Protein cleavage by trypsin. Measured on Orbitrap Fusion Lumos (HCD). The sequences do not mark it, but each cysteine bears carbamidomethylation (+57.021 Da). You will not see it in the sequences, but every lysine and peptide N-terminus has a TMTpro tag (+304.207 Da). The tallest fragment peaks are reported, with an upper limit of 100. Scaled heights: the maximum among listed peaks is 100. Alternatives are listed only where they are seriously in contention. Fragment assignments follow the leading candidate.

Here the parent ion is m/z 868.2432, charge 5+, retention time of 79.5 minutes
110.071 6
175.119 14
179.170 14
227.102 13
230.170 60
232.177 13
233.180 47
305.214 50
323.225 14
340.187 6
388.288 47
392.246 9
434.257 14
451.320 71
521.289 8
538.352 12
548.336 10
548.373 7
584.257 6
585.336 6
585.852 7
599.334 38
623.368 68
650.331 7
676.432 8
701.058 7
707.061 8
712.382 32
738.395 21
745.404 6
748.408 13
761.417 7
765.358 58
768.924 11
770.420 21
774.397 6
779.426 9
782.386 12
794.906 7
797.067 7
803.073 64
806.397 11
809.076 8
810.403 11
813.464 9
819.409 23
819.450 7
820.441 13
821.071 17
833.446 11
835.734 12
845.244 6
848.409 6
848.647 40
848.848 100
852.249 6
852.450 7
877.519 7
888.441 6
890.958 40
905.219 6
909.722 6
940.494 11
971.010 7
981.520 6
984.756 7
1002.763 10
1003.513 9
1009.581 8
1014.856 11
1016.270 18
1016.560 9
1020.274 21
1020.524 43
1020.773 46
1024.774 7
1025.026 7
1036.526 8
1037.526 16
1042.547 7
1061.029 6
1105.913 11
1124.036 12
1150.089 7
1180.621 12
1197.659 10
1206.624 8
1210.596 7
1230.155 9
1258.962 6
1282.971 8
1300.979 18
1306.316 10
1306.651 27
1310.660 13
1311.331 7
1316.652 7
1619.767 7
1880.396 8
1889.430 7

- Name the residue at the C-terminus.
  Lysine [K].

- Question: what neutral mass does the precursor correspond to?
  4336.180 Da, found by subtracting 1.00728 from the m/z and multiplying the difference by 5.

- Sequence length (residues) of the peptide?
  Peptide length = 24 residues.

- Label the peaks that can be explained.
  y1+ +K	451.320
y3+ +GD	623.368
y4+ +D	738.395
y5++ +K	585.852
y10+++	707.061
y11+++ +D	745.404
b1+ +E	434.257
b2+ +S	521.289
b3+ +E	650.331
b4+ +D	765.358
b5+ +K	1197.659
b5++	599.334
b7++ +PE	712.382
b8++ +I	768.924
b9++ +E	833.446
b10++ +D	890.958
b11++ +V	940.494
y2-H2O+	548.336
y14-H3PO4++	1230.155
b13-H3PO4++	1003.513
b14-H3PO4++	1061.029
prec-H3PO4^5	848.647
int. PEI	340.187
int. PEIED	584.257
int. EEEK	820.441
whole tag	305.214
prec-H3PO4^5 13C	848.848

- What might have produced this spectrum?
  ESEDKPEIEDVGS[Phospho]DEEEEKKDGDK
Confidence: 99%

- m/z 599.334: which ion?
  Ion b5++ is the peak at m/z 599.334: the first 5 residues (ESEDK), charge 2+.

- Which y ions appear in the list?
  y1, y3, y4, y5, y10 and y11.

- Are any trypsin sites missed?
  The enzyme failed to cut after K19 and K20, giving a count of 2.

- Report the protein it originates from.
  Heat shock protein HSP 90-alpha (HSP90AA1, P07900), residues 251 to 274.